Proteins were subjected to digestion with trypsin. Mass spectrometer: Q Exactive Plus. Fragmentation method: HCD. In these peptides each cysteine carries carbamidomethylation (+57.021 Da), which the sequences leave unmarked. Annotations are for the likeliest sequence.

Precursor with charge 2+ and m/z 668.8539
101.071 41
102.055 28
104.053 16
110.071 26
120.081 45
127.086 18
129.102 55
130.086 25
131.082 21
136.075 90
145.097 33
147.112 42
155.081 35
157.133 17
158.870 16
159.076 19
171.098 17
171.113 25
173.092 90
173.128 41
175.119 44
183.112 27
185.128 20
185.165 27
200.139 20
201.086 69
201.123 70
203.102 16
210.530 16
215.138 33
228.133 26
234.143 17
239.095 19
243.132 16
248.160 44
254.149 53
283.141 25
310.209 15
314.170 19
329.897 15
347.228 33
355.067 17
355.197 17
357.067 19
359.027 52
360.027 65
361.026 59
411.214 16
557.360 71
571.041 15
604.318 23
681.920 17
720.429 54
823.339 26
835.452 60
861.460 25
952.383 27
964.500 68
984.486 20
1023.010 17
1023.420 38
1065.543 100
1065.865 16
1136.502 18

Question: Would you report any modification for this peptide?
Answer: No modification to report.

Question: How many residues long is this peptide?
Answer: It contains 12 residues.

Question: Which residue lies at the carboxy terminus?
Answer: K (lysine).

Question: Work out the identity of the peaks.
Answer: E immonium at 102.06 | y1-H2O at 129.10 | y1-NH3 at 130.09 | Y immonium at 136.08 | a2 at 145.10 | y1 at 147.11 | b2-H2O at 155.08 | b2 at 173.09 | y2 at 248.16 | b3-H2O at 254.15 | y3 at 347.23 | b4-H2O at 355.20 | y5 at 557.36 | y6 at 720.43 | y7 at 835.45 | y8 at 964.50 | y9 at 1065.54

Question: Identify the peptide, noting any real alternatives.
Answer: ATVTEDYPLVTK
Estimated confidence: 99%

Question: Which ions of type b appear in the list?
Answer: b2.

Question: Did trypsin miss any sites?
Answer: There are none.